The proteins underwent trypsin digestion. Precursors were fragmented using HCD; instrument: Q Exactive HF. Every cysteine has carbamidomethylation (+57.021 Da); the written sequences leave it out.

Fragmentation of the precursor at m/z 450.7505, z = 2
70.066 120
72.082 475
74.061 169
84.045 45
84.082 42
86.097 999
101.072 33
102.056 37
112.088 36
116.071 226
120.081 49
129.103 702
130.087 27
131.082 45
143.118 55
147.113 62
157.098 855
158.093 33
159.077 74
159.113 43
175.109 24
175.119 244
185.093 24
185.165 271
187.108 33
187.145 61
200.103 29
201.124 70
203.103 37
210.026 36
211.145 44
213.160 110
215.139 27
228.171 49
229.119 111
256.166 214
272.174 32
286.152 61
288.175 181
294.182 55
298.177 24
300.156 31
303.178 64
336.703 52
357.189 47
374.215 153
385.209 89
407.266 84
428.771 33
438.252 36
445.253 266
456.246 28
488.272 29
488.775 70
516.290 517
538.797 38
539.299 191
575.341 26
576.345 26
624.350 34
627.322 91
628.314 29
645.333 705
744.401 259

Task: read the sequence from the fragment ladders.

Precursor record: m/z 450.7505 | charge 2+ | neutral mass 899.486 Da.

y ions read from the C-terminal end; the starting point is water plus a proton (19.018):
y1 175.119: +156.101 = R
y2 303.178: +128.059 = Q
y3 374.215: +71.037 = A
y4 445.253: +71.038 = A
y5 516.290: +71.037 = A
y6 645.333: +129.043 = E
y7 744.401: +99.068 = V
From the last y ion to the intact peptide (MH+): 156.09 = a gap consistent with R, or G + V

b ladder, read from the N-terminal end, beginning with a proton (1.007):
b? 157.098: +156.091 = a gap consistent with R, or G + V
b? 256.166: +99.068 = V
b? 385.209: +129.043 = E
b? 456.246: +71.037 = A

From these steps alone: [156.091 Da]VEAAAQR.

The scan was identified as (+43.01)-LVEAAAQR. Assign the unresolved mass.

156.091: (+43.01)-L, 156.090 by calculation
Total: 899.482 Da calculated, 899.486 Da from the precursor.

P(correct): 0.90
Peak identities:
mz,ion
86.097,Imm-L/I
157.098,b1
645.333,y6
129.103,a1
516.290,y5
72.082,Imm-V
445.253,y4
744.401,y7
175.119,y1
256.166,b2
374.215,y3
229.119,int(VE)
627.322,y6-H2O
385.209,b3
201.124,int(VE-CO)
303.178,y2
286.152,y2-NH3
228.171,a2
357.189,y3-NH3
84.045,Imm-E-H2O
102.056,Imm-E
112.088,Imm-R-NH3
101.072,Imm-Q
158.093,y1-NH3
300.156,int(VEA)
200.103,int(AQ)
456.246,b4